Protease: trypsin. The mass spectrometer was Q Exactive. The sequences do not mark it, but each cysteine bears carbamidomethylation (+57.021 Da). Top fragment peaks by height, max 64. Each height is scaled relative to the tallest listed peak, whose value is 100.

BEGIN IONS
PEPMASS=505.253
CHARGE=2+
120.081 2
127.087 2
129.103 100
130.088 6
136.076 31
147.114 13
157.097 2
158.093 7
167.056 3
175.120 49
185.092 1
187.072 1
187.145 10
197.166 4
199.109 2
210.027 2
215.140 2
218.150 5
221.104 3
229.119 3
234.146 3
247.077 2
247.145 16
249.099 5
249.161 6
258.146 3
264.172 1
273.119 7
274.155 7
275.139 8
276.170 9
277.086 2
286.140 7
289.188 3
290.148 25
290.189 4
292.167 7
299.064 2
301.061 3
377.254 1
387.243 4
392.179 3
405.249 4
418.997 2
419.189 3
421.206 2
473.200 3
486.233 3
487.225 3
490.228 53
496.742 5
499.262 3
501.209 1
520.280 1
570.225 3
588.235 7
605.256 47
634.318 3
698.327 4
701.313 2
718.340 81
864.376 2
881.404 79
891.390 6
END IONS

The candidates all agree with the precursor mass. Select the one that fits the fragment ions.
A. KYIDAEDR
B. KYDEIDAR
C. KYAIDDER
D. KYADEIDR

(A)

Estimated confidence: firm, 99%
Fragment assignments: immonium Y (136.076); y1-NH3 (158.093); y1 (175.120); int DA (187.072); int ID (229.119); a2 (264.172); y2-NH3 (273.119); b2-H2O (274.155); b2-NH3 (275.139); y2 (290.148); b2 (292.167); a3 (377.254); b3-H2O (387.243); b3 (405.249); y3 (419.189); y4-NH3 (473.200); y4 (490.228); precursor-NH3++ (496.742); b4 (520.280); y5-NH3 (588.235); y5 (605.256); y6-NH3 (701.313); y6 (718.340); y7-NH3 (864.376); y7 (881.404)